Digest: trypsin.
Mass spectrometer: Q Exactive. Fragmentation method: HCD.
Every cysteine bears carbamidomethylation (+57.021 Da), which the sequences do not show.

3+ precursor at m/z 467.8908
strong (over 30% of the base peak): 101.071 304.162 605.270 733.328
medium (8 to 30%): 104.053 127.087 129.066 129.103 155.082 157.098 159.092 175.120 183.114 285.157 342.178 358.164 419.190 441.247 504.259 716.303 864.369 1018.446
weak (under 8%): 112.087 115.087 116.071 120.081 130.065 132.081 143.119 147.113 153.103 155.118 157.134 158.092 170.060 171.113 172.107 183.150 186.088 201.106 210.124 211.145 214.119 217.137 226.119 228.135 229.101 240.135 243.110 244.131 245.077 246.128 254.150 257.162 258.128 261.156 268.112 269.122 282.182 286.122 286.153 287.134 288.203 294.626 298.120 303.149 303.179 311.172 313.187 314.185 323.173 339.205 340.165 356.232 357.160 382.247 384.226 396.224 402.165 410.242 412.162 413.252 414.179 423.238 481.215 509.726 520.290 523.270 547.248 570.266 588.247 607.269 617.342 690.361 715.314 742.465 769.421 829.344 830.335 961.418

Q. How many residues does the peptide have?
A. 13 residues long.

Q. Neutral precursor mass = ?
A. Take the m/z, subtract 1.00728, multiply what remains by 3, and you get 1400.651 Da.

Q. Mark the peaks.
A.
- y1, 175.120
- y2, 304.162
- y3, 419.190
- y4, 605.270
- y5, 733.328
- y6, 864.369
- y7, 961.418
- y7^2, 481.215
- y8, 1018.446
- y8^2, 509.726
- b2, 129.066
- b3, 228.135
- b4, 285.157
- b5, 384.226
- b6, 441.247
- y1-NH3, 158.092
- y2-H2O, 286.153
- y2-NH3, 287.134
- y3-NH3, 402.165
- y4-NH3, 588.247
- y4-NH3^2, 294.626
- y5-H2O, 715.314
- y5-NH3, 716.303
- y5-H2O^2, 358.164
- b3-H2O, 210.124
- b6-H2O, 423.238
- b7-H2O, 520.290
- a2, 101.071
- a4, 257.162
- a5, 356.232
- a6, 413.252
- internal GP-CO, 127.087
- internal VG-CO, 129.103
- internal AV-CO, 143.119
- internal GP, 155.082
- internal VG, 157.098
- internal AV, 171.113
- internal PM-CO, 201.106
- internal GVG, 214.119
- internal PM, 229.101
- internal DE, 245.077
- internal VGP, 254.150
- internal GPM, 286.122
- internal GVGP, 311.172
- internal VGVG, 313.187
- internal PMQ, 357.160
- internal GPMQ, 414.179
- M immonium, 104.053
- R-NH3 immonium, 112.087
- W immonium, 159.092

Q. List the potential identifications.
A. GAVGVGPMQWDER
Chance of being right: 99%

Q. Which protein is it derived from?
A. Pathogenesis-related protein 1 (At2g14610, P33154, Arabidopsis thaliana), residues 42 to 54 (other genes whose proteins hold it: 3).

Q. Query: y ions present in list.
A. y1, y2, y3, y4, y5, y6, y7 and y8.

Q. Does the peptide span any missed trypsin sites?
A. Zero.

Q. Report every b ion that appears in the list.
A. b2, b3, b4, b5 and b6.